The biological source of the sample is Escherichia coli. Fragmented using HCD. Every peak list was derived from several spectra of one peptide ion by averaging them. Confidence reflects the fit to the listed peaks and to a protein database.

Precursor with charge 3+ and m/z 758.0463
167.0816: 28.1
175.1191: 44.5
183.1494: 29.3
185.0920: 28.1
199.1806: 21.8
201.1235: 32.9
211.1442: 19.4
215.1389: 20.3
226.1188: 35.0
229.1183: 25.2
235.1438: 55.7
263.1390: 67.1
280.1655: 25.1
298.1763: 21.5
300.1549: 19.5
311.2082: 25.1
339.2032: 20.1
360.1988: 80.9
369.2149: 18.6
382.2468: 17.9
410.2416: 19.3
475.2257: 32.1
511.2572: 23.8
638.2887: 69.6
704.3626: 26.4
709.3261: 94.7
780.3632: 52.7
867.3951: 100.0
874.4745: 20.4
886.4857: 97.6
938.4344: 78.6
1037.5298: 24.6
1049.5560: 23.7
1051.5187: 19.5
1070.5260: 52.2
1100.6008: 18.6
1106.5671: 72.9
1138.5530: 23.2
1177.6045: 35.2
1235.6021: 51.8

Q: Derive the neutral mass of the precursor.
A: M = (m/z − 1.00728) × 3 = 2271.117 Da.

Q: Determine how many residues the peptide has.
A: 22 residues long.

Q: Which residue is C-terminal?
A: That is arginine (R).

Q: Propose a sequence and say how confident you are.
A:
1. VYAVGDVIGYPSLASAAYDQGR, 0.99

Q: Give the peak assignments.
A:
167.0816	internal PS-H2O
175.1191	y1
185.0920	internal PS
201.1235	internal SL
235.1438	a2
263.1390	b2
280.1655	internal PSL-H2O
298.1763	internal PSL
360.1988	y3
369.2149	internal PSLA
475.2257	y4
638.2887	y5
704.3626	b7
709.3261	y6
780.3632	y7
867.3951	y8
874.4745	b9
938.4344	y9
1037.5298	b10
1051.5187	y10
1138.5530	y11
1235.6021	y12

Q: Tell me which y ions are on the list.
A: y1, y3, y4, y5, y6, y7, y8, y9, y10, y11 and y12.

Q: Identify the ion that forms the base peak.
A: That's y8 at m/z 867.3951, in other words the last 8 residues (SAAYDQGR), charge 1+.

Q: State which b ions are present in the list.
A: b2, b7, b9 and b10.

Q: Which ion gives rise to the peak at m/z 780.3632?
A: The m/z 780.3632 peak is y7, meaning the last 7 residues (AAYDQGR), charge 1+.